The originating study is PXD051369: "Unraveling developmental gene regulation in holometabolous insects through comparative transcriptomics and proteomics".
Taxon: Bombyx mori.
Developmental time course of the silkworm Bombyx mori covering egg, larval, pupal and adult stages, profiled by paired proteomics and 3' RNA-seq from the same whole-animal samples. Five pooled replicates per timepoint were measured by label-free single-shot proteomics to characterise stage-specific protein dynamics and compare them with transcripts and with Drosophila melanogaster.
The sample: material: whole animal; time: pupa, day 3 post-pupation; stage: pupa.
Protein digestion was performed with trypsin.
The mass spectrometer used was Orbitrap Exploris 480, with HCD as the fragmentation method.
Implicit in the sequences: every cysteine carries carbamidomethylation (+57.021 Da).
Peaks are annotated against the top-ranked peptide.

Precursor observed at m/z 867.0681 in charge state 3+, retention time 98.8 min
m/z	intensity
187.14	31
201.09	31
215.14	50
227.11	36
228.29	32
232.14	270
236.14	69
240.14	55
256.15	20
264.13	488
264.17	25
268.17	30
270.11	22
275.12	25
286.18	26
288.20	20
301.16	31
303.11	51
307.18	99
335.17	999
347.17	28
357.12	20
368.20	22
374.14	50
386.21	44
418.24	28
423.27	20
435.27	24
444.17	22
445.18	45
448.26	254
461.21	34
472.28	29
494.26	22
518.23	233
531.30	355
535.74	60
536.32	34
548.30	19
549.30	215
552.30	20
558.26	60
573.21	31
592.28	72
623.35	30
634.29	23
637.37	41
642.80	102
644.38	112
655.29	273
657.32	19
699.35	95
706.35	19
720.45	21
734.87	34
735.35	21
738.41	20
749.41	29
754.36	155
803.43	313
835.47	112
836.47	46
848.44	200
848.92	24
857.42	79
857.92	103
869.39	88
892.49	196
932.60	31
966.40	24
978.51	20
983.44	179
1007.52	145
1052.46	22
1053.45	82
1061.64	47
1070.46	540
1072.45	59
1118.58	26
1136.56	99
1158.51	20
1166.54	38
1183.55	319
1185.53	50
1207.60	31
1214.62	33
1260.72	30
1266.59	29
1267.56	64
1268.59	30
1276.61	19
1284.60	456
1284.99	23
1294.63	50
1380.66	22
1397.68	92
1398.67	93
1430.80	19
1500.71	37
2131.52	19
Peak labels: y(2) +LR = 288.20 | y(3) +F = 435.27 | y(4) +T = 536.32 | y(5) +T = 637.37 | y(6) +T = 738.41 | y(7) +P = 835.47 | y(7) 2+ = 418.24 | y(8) +G = 892.49 | y(9) +D = 1007.52 | y(10) +E = 1136.56 | y(11) +A = 1207.60 | y(12) +S = 1294.63 | b(3) +EKQ = 386.21 | b(5) 2+ +PW = 335.17 | y(12)-H2O = 1276.61 | b(2)-H2O = 240.14 | b(3)-H2O = 368.20 | b(9)-H2O = 1158.51 | int DGP = 270.11 | int PWC = 444.17 | int PWCE = 573.21
Putative peptide: EKQPWCEFAESAEDGPTTTFLR
Estimated probability: 99%
Other possibilities: none
Molecular formula: C114H167N29O39S | Backbone bonds with an ion: 13 of 21 | Organism: Bombyx mori | Observed mass: 2598.182 Da